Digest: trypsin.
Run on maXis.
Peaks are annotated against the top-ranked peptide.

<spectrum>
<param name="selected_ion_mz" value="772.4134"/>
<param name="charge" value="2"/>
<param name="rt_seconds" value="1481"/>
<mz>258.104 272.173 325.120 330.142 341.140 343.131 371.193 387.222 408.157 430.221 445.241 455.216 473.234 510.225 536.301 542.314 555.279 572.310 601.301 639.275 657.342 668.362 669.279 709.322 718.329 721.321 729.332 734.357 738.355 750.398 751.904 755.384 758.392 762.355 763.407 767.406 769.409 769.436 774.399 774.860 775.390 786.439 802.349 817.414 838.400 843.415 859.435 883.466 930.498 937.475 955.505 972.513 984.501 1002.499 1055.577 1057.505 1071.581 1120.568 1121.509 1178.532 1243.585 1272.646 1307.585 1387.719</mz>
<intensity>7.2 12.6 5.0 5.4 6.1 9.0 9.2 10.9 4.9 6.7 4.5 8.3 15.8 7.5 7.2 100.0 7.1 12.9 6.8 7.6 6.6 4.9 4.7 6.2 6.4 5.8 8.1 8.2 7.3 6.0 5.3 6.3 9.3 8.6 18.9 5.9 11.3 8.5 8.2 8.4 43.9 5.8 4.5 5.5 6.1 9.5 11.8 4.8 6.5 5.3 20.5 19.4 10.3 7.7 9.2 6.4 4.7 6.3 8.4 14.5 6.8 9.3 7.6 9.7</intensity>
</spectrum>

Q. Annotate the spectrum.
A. y2 (272.173); y4 (542.314); y5 (657.342); y6 (758.392); y7 (859.435); y7^2 (430.221); y8 (972.513); y9 (1071.581); y9^2 (536.301); b5 (473.234); b6 (572.310); b8 (786.439); b10 (1002.499); b12 (1272.646); y8-NH3 (955.505); b4-NH3 (343.131); b5-H2O (455.216); b6-NH3 (555.279); b7-NH3 (668.362); b8-NH3 (769.409); b10-H2O (984.501); a5 (445.241); prec-H2O^2 (763.407); int(SSLV) (387.222)

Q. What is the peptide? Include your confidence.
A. ANSSLVLTTDNRPR
Confidence: near certain

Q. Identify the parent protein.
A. DExH-box ATP-dependent RNA helicase DExH12 (BRR2A, Q9SYP1), residues 21 to 34 (not unique: other genes encoding it, 3).

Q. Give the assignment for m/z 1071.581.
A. The ion at m/z 1071.581 is y9, corresponding to the last 9 residues (VLTTDNRPR), charge 1+.

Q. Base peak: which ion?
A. m/z 542.314 represents y4, namely the last 4 residues (NRPR), charge 1+.

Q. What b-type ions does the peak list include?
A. b5, b6, b8, b10 and b12.